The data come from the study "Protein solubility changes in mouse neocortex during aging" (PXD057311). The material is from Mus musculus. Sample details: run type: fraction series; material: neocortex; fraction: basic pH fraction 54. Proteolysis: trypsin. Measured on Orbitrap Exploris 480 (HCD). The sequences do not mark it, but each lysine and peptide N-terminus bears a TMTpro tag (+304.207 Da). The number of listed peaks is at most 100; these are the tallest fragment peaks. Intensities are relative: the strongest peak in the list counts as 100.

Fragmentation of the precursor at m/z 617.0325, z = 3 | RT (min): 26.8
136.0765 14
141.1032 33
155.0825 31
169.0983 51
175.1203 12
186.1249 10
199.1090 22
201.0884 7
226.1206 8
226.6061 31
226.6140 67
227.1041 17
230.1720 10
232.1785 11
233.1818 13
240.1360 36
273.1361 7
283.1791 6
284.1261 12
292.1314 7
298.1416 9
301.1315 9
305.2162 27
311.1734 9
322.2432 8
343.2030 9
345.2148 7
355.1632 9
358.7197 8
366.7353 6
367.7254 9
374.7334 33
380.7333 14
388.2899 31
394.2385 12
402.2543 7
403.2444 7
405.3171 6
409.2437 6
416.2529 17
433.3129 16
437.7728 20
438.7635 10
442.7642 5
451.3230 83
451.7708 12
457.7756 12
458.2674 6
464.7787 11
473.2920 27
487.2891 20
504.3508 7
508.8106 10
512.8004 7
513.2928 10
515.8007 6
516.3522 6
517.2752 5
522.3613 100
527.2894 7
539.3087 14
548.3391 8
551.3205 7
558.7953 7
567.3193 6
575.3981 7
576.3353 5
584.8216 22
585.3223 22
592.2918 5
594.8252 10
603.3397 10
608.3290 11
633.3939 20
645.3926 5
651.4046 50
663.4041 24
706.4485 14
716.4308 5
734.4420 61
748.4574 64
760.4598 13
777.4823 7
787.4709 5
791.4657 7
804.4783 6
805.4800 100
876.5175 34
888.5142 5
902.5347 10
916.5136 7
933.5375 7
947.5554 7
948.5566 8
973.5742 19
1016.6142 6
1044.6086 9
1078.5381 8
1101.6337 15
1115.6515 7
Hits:
  RLGSSAAPIPRYTR	0.80
  something unlisted	0.20
Assigned peaks: 136.0765 = imm. Y; 175.1203 = y1; 305.2162 = intact tag; 394.2385 = b5-H2O²⁺; 403.2444 = b5²⁺; 433.3129 = a1; 438.7635 = b6²⁺; 442.7642 = y7-H2O²⁺; 451.7708 = y7²⁺; 487.2891 = y8²⁺; 787.4709 = b12²⁺; 805.4800 = b5; 876.5175 = b6; 902.5347 = y7; 947.5554 = b7; 948.5566 = b7 13C; 973.5742 = y8; 1016.6142 = a8; 1044.6086 = b8